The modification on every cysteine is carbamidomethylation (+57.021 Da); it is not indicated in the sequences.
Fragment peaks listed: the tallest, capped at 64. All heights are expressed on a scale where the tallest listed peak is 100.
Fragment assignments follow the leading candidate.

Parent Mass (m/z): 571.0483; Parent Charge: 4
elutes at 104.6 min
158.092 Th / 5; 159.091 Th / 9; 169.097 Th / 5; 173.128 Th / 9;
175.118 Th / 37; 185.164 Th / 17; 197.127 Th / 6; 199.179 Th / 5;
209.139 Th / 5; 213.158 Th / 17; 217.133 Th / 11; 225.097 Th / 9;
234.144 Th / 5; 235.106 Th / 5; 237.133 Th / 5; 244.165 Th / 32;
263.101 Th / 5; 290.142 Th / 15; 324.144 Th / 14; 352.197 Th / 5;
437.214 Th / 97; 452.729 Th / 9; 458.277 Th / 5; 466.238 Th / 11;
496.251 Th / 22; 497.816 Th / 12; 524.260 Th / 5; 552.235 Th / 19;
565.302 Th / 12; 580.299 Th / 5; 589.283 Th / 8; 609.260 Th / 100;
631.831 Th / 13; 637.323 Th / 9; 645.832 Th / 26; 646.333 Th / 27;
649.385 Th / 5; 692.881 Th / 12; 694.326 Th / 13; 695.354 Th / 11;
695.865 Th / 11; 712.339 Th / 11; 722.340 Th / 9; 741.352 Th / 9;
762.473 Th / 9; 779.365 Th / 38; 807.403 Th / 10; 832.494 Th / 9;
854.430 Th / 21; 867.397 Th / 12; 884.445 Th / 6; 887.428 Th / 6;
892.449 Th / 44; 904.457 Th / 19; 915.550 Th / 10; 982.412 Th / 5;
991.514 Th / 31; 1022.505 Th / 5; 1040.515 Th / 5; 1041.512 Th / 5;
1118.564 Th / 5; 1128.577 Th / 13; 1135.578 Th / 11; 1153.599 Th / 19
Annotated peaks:
m/z 175.118: y1 +R
m/z 290.142: y2 +D
m/z 437.214: y3 +F
m/z 552.235: y4 +D
m/z 609.260: y5 +G
m/z 722.340: y6 +I
m/z 779.365: y7 +G
m/z 892.449: y8 +I
m/z 991.514: y9 +V
m/z 1128.577: y10 +H
m/z 524.260: b4
m/z 712.339: b6 +TS
m/z 1040.515: b9 +LNT
m/z 1153.599: b10 +L
m/z 645.832: b11++ +H
m/z 695.354: b12++ +V
m/z 158.092: y1-NH3
m/z 694.326: b6-H2O
m/z 807.403: b7-H2O
m/z 1022.505: b9-H2O
m/z 1135.578: b10-H2O
m/z 637.323: b11-NH3++
m/z 185.164: internal VI-CO
m/z 209.139: internal HV-CO
m/z 213.158: internal VI
m/z 225.097: internal HS
m/z 235.106: internal DF-CO
m/z 237.133: internal HV
m/z 263.101: internal DF
m/z 324.144: internal WH
m/z 352.197: internal TLH
m/z 466.238: internal NTLH
m/z 159.091: immonium W
m/z 646.333: b11++ isotope
m/z 1041.512: b9 isotope
ID: IWHSTSLNTLHVIGIGDFDR
How sure: confident
Not ruled out: nothing close
Modified residues: none; Elemental formula: C103H157N29O30; Theoretical neutral mass: 2280.1651 Da; Precursor mass error: -0.4 ppm; Intensity explained: 69%; Source protein: EML1_2 (MEDL_64875, A0A8S3VAL6); Residues: 41-60; Species: Mytilus edulis; Precursor neutral mass: 2280.164 Da; Order not fixed by the main ion series: I1-S4, T5-S6, L7-T9

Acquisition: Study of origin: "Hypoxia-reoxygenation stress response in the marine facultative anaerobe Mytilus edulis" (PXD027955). Species: Mytilus edulis. Sample conditions: material: digestive gland mitochondria; extract: phosphoprotein enrichment; treatment: hypoxia-reoxygenation (10 min anoxia, 15 min reoxygenation). Digestion was done with trypsin. The mass spectrometer used for acquisition was Q Exactive.